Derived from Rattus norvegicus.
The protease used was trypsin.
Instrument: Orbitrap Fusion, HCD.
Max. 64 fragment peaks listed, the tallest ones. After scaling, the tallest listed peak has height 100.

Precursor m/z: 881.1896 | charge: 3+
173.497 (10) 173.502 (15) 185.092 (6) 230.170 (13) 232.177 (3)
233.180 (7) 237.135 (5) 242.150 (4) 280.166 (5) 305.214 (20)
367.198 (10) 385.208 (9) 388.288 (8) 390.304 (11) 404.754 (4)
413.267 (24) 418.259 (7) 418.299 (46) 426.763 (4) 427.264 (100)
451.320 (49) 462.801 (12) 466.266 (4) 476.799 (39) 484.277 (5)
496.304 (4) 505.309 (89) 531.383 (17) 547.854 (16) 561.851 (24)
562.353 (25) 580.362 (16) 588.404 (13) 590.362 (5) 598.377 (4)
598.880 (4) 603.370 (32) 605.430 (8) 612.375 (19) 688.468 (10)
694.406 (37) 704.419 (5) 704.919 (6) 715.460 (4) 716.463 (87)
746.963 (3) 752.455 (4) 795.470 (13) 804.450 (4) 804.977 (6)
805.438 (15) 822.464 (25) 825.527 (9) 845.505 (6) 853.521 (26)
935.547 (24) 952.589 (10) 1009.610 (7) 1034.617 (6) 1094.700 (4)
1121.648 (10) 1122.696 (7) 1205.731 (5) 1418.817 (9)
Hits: {"(+304.21)-LIGQHVGLTPSISVLQNEK(+304.21)": 0.99}
Mods: a TMTpro tag on the N-terminus and a TMTpro tag on K19
Formula: C106[13C]14H203N27[15N]4O34
Monoisotopic mass: 2640.5460 Da
Error: +0.4 ppm
Backbone bonds with an ion: 17 of 18
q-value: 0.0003
Species: Rattus norvegicus
Residues the ladder does not order: P10-S11
Peak annotations: {"427.264": "b5++", "505.309": "b7++", "716.463": "b4", "451.320": "y1", "418.299": "b1", "476.799": "b6++", "694.406": "y3", "603.370": "b9-H2O++", "853.521": "b5", "562.353": "y2-H2O", "822.464": "y4", "561.851": "b8++", "935.547": "y5", "305.214": "whole tag", "612.375": "b9++", "531.383": "b2", "580.362": "y2", "805.438": "y4-NH3", "795.470": "b13-H2O++", "588.404": "b3", "390.304": "a1", "1121.648": "y7", "952.589": "b6", "688.468": "a4", "1418.817": "y10", "385.208": "int. PSIS", "825.527": "a5", "1122.696": "b8", "1009.610": "b7", "418.259": "b5-H2O++", "1034.617": "y6", "704.919": "b11++ isotope", "185.092": "int. PS", "1205.731": "b9-H2O", "484.277": "int. PSISV", "704.419": "b11++", "237.135": "int. HV", "242.150": "int. LQ", "496.304": "b7-H2O++", "1094.700": "a8", "804.450": "y4-H2O"}